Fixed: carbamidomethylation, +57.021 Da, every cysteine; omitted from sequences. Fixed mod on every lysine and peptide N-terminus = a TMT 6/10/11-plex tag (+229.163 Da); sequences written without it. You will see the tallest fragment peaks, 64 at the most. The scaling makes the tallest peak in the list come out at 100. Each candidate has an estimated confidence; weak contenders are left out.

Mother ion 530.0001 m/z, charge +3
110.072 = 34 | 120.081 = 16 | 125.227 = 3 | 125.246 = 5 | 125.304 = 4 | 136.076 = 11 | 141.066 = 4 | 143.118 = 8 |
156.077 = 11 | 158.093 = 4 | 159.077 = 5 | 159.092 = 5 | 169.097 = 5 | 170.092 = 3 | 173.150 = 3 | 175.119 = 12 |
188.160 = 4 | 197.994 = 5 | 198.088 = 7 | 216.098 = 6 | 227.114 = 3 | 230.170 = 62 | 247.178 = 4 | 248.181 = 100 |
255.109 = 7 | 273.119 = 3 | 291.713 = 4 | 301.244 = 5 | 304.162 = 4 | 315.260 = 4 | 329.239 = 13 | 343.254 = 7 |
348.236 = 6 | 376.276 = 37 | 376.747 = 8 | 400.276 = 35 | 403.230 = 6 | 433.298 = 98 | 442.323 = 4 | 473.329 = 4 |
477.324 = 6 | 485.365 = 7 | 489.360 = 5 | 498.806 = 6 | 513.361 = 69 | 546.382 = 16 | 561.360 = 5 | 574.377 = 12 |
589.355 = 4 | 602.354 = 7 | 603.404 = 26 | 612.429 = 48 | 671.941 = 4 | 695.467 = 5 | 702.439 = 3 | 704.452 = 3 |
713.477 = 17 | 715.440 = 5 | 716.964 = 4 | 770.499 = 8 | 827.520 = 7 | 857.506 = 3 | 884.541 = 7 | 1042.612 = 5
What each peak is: y2 = 433.298 | b3 = 513.361 | cleaved tag = 230.170 | b4 = 612.429 | y1 = 376.276 | b2 = 400.276 | y4 = 603.404 | b5 = 713.477 | y3 = 546.382 | b1 = 329.239 | b6 = 770.499 | b7 = 827.520 | b8 = 884.541 | a3 = 485.365 | internal TGG-H2O = 198.088 | internal TGG = 216.098 | internal TG = 159.077 | b10 = 1042.612 | b5-H2O = 695.467 | a1 = 301.244 | internal TG-H2O = 141.066 | y8-H2O = 857.506 | y5 = 704.452 | internal TGGG = 273.119
What it could be:
1) VAIVTGGGTGIGK, probability 99%
Theoretical neutral mass: 1586.9761 Da
Error: +1.5 ppm
Explained intensity: 58%
Bonds covered: 12 of 12
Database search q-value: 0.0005
Source protein: Peroxisomal trans-2-enoyl-CoA reductase (A0A8C4Z2G5)
Residues: 22-34
Organism: Gadus morhua
Precursor neutral mass: 1586.978 Da

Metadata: Biological source: Gadus morhua. Recorded for this sample: material: liver. Proteins were proteolysed with trypsin. Which instrument and fragmentation? Q Exactive and HCD.